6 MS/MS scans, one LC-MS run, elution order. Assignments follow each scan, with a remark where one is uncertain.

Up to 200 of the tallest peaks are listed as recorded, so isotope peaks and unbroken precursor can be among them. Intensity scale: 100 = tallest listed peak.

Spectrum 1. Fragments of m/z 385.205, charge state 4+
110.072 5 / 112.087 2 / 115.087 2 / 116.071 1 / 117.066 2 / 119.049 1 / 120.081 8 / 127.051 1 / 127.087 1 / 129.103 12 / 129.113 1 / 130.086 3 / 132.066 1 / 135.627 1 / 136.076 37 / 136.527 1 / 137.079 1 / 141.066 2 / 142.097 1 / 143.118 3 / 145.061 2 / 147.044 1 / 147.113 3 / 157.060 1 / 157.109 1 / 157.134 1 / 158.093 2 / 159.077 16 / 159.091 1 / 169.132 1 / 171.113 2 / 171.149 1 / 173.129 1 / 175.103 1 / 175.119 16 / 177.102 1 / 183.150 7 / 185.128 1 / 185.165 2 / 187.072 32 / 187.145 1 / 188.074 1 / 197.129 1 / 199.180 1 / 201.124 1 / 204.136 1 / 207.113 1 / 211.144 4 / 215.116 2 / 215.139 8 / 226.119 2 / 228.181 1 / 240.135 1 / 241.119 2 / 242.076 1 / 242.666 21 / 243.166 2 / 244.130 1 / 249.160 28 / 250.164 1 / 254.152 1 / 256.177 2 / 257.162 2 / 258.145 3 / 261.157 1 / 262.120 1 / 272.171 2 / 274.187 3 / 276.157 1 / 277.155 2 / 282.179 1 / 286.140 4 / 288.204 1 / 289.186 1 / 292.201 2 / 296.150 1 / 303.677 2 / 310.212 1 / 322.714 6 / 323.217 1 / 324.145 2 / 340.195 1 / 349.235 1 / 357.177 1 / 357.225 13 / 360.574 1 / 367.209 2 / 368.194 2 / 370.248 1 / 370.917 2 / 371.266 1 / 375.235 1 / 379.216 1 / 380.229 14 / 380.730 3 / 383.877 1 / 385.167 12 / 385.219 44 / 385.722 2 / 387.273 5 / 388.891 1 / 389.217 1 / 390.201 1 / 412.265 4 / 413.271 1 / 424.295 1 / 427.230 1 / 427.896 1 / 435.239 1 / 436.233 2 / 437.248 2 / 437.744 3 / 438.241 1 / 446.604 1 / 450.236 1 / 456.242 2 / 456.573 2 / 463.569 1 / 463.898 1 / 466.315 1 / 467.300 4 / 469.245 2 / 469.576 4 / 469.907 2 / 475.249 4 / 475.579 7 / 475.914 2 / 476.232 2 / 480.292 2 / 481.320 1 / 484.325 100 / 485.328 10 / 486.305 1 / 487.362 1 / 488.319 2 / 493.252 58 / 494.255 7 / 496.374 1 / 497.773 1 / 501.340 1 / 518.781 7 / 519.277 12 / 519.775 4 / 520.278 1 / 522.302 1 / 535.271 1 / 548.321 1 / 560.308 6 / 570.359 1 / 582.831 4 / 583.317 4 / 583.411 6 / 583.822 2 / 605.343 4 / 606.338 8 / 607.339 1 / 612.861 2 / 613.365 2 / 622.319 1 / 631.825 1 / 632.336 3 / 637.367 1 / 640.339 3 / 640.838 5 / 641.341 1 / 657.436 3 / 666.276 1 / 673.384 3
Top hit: IGSDKYN[+0.9840]DRLSLR [highly likely, 90%]
Cleavages seen: 12 of 12 | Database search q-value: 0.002 | Residues whose order the peaks leave open: none
Marked peaks: imm. R-NH3 (112.087), imm. R (129.113), imm. Y (136.076), imm. Y 13C (137.079), a2 (143.118), y1-H2O (157.109), y1-NH3 (158.093), b2 (171.113), y1 (175.119), b3-H2O (240.135), b3 (258.145), y2 (288.204), y5²⁺ (322.714), y5²⁺ 13C (323.217), y3-H2O (357.225), y3 (375.235), y6²⁺ (380.229), y6²⁺ 13C (380.730), int DRL (385.219), y9³⁺ (389.217), y7²⁺ (437.744), y11³⁺ (456.573), y12³⁺ (475.579), y12³⁺ 13C (475.914), y4 (488.319), y8²⁺ (519.277), y8²⁺ 13C (519.775), y8²⁺ 13C2 (520.278), y9²⁺ (583.317), y9²⁺ 13C (583.822), y10-H2O²⁺ (631.825), y10²⁺ (640.838), y10²⁺ 13C (641.341)

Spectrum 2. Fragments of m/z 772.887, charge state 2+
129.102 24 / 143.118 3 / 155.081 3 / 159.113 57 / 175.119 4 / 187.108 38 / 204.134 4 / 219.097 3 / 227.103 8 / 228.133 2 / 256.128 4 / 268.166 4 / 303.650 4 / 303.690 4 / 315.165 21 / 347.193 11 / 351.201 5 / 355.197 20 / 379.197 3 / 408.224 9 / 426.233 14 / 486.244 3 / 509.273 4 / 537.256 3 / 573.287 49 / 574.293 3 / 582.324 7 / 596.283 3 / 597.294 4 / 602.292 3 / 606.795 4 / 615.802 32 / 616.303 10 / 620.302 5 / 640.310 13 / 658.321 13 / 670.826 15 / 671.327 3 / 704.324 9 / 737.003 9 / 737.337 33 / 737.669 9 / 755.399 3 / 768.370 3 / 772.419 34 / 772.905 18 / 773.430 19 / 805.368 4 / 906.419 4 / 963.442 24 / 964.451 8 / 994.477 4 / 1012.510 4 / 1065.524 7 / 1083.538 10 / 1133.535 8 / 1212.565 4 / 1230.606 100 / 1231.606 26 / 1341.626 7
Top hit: SVQPGLGTTMPEKAE [almost certain, 99%]
Cleavages seen: 10 of 14 | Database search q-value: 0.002 | Cleavage: one end was not made by the enzyme | Residues whose order the peaks leave open: S1-V2, G5-L6, P11-E12, A14-E15
Marked peaks: int PG (155.081), a2 (159.113), b2 (187.108), y2 (219.097), int PE (227.103), int VQ (228.133), int PGL (268.166), b3 (315.165), y3 (347.193), int PEK (355.197), int PEKA (426.233), y5 (573.287), y5 13C (574.293), b6 (582.324), y12-H2O²⁺ (606.795), y12²⁺ (615.802), y12²⁺ 13C (616.303), y13-H2O²⁺ (670.826), y13-H2O²⁺ 13C (671.327), y6 (704.324), y7 (805.368), y8 (906.419), y9 (963.442), y9 13C (964.451), y11 (1133.535), y12 (1230.606), y12 13C (1231.606), y13-NH3 (1341.626)

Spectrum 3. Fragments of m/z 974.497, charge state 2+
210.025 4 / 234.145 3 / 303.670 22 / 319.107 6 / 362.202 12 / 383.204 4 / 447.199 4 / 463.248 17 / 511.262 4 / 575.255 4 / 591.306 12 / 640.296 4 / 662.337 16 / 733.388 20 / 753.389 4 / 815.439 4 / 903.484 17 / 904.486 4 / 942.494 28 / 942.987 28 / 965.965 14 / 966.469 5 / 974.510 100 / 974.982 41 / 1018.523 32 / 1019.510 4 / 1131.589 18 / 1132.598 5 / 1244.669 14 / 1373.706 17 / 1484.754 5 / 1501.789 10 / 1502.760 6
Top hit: [+57.0215]-M[+15.9949]NKQELIDAVAAQTGASK [more likely than not, 75%] or something unlisted [less likely, 25%]
Marked peaks: y2 (234.145), b2 (319.107), y4 (362.202), b3-CH4SO (383.204), b3 (447.199), y5 (463.248), b4-CH4SO (511.262), b4 (575.255), y6 (591.306), y7 (662.337), y8 (733.388), b6-CH4SO (753.389), y16²⁺ (815.439), y10 (903.484), y10 13C (904.486), prec-CH4SO²⁺ (942.494), prec-CH4SO²⁺ 13C (942.987), prec-NH3²⁺ (965.965), prec-NH3²⁺ 13C (966.469), y11 (1018.523), y12 (1131.589), y12 13C (1132.598), y13 (1244.669), y14 (1373.706), y15-NH3 (1484.754), y15 (1501.789)

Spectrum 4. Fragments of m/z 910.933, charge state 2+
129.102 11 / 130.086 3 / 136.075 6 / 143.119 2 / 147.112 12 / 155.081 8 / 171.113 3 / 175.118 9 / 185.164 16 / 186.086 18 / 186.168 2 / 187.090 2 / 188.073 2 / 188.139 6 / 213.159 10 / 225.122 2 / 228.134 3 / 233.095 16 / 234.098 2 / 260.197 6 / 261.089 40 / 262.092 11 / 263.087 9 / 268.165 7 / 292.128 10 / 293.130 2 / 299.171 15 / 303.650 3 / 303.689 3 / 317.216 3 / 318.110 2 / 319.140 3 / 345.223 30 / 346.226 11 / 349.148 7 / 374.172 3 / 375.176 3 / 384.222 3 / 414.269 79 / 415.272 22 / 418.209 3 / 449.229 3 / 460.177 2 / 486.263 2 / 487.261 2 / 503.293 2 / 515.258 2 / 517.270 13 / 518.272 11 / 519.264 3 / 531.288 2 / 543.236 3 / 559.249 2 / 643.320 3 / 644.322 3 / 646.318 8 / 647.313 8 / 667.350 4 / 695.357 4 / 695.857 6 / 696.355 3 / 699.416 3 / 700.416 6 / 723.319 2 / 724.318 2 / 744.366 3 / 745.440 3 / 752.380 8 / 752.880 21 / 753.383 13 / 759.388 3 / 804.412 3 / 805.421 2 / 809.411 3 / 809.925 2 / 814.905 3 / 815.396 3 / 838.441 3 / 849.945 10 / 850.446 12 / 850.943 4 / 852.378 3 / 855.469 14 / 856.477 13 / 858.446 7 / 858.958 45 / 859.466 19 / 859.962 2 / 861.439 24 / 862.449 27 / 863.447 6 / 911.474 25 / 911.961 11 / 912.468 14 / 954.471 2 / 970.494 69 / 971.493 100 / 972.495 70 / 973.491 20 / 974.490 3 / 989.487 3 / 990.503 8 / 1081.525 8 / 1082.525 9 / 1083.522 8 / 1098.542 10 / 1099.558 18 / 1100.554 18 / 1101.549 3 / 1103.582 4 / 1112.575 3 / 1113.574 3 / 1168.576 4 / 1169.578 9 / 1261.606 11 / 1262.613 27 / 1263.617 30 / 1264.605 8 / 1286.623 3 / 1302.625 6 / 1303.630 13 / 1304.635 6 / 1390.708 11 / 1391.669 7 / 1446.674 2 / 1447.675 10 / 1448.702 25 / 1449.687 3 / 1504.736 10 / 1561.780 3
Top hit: MEIGQ[+0.9840]YQPNLEGDGLR [about even, 45%] or MEIGQYQ[+0.9840]PNLEGDGLR [less likely, 30%] or MEIGQYQPNLEGDGLR picked at isotope +1 [less likely, 15%]
Marked peaks (best match): imm. Y (136.075), y1 (175.118), a2 (233.095), a2 13C (234.098), b2 (261.089), b2 13C (262.092), y3 (345.223), y3 13C (346.226), b3 (374.172), y5 (517.270), y6 (646.318), y7 (759.388), y9 (970.494), y10-NH3 (1081.525), y10-NH3 13C (1082.525), y10-NH3 13C2 (1083.522), y10 (1098.542), y11 (1261.606), y13 (1447.675)

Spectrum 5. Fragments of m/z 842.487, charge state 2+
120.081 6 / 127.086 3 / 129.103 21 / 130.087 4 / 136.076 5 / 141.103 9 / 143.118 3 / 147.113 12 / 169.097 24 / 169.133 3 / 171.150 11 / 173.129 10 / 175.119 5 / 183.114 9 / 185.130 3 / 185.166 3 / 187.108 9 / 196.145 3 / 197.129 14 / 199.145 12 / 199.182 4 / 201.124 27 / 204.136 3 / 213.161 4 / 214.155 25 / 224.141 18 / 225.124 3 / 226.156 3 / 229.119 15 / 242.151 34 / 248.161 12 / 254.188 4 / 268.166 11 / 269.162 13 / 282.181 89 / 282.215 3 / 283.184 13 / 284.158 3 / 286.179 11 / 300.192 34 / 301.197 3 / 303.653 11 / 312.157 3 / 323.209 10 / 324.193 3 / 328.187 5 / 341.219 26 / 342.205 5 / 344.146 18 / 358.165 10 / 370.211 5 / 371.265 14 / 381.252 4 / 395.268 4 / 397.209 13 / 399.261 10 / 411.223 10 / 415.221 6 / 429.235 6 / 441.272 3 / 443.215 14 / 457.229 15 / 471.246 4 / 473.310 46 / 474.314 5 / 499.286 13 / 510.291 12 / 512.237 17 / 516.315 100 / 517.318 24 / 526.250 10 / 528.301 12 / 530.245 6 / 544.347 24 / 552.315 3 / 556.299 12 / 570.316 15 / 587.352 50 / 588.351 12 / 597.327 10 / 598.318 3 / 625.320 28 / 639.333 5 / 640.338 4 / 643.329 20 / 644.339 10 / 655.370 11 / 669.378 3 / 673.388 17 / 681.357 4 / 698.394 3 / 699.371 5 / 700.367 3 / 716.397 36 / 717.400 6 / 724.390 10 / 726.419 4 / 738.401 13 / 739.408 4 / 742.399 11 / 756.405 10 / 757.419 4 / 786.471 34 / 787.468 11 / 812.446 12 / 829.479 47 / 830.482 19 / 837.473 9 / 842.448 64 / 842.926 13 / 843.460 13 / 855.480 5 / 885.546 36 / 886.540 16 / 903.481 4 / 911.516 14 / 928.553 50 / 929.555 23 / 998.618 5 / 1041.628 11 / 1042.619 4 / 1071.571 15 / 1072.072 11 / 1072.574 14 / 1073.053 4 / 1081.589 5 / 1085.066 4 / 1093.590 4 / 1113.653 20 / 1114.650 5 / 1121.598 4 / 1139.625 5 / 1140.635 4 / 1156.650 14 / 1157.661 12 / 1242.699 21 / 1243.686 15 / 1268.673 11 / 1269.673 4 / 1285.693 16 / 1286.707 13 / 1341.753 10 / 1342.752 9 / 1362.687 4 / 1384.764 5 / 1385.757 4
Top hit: LSVVEDIVLEAPK[+43.0058]TK [highly likely, 90%]
Cleavages seen: 12 of 14 | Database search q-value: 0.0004 | Protein match: Large ribosomal subunit protein uL4 (rplD, A0A103QPZ1) | Protein positions: 123-137 | Residues whose order the peaks leave open: L1-S2, P12-K13
Marked peaks: y1-H2O (129.103), y1-NH3 (130.087), int AP-CO (141.103), y1 (147.113), int AP (169.097), int VV-CO (171.150), a2 (173.129), b2-H2O (183.114), int IV-CO (185.166), int SV (187.108), int VV (199.145), b2 (201.124), int IV (213.161), int VE (229.119), y2 (248.161), int SVV-H2O (268.166), int PK[+43.0058] (269.162), b3-H2O (282.181), b3-H2O 13C (283.184), int SVV (286.179), b3 (300.192), b3 13C (301.197), int VLE-H2O (324.193), int VVE (328.187), int VLE (342.205), int VED (344.146), int PK[+43.0058]T (370.211), a4 (371.265), b4-H2O (381.252), b4 (399.261), int LEAP (411.223), int SVVE (415.221), int DIVL (441.272), int VVED (443.215), int VEDI (457.229), y4-NH3 (499.286), b5-H2O (510.291), y4 (516.315), y4 13C (517.318), b5 (528.301), y5-NH3 (570.316), y5 (587.352), y5 13C (588.351), b6-H2O (625.320), b6 (643.329), y6-H2O (698.394), y6-NH3 (699.371), y6 (716.397), y6 13C (717.400), b7-H2O (738.401), b7-H2O 13C (739.408), b7 (756.405), y7-NH3 (812.446), y7 (829.479), y7 13C (830.482), b8-H2O (837.473), b8 (855.480), y8-NH3 (911.516), y8 (928.553), y8 13C (929.555), y9 (1041.628), y10-NH3 (1139.625), y10-NH3 13C (1140.635), y10 (1156.650), y10 13C (1157.661), y11-NH3 (1268.673), y11-NH3 13C (1269.673), y11 (1285.693), y11 13C (1286.707), y12 (1384.764), y12 13C (1385.757)

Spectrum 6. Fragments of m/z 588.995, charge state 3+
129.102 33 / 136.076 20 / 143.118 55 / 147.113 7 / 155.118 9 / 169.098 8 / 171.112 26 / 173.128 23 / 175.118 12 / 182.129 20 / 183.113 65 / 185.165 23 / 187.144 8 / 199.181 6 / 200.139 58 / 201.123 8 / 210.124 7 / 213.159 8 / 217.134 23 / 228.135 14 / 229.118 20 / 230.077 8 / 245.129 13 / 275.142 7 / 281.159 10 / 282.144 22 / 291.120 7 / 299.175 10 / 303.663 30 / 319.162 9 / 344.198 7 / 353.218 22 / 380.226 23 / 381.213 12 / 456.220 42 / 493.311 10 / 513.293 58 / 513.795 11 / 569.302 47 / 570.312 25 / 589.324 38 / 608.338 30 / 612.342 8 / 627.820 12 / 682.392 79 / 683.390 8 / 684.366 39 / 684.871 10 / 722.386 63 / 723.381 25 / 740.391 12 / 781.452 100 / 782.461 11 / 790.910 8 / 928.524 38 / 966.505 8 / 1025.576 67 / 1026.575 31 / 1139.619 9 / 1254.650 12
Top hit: QVAVLDNPFVLLHD[+57.0215]K [more likely than not, 70%] or QVAVLDNPFVLLH[+57.0215]DK [less likely, 20%]
The doubt is over which residue is modified.
Marked peaks (best match): y1-H2O (129.102), int VA-CO (143.118), y1 (147.113), int VA (171.112), int VL-CO (185.165), a2 (200.139), int LD-CO (201.123), b2-H2O (210.124), int VL (213.159), int PF-CO (217.134), b2 (228.135), int LD (229.118), int DN (230.077), int PF (245.129), b3-H2O (281.159), b3-NH3 (282.144), b3 (299.175), y2 (319.162), int PFV (344.198), b4-H2O (380.226), b4-NH3 (381.213), y3 (456.220), b5-H2O (493.311), y8²⁺ (513.293), y8²⁺ 13C (513.795), y4 (569.302), b6-H2O (608.338), y10²⁺ (627.820), y5 (682.392), y5 13C (683.390), y11²⁺ (684.366), y11²⁺ 13C (684.871), b7-H2O (722.386), b7 (740.391), y6 (781.452), y6 13C (782.461), y7 (928.524), b9-H2O (966.505), y8 (1025.576), y8 13C (1026.575), y9 (1139.619), y10 (1254.650)

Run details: Taxonomy: Burkholderia sp. H5.7(2011). Sample details: strain: SRS-46; genome: SAMN08567954; material: cells; treatment: uranyl nitrate; dose: 1000 µM uranium; time: 1 day; medium: 4 M medium with 0.04% yeast extract. Enzyme used for proteolysis: trypsin. The data come from Q Exactive.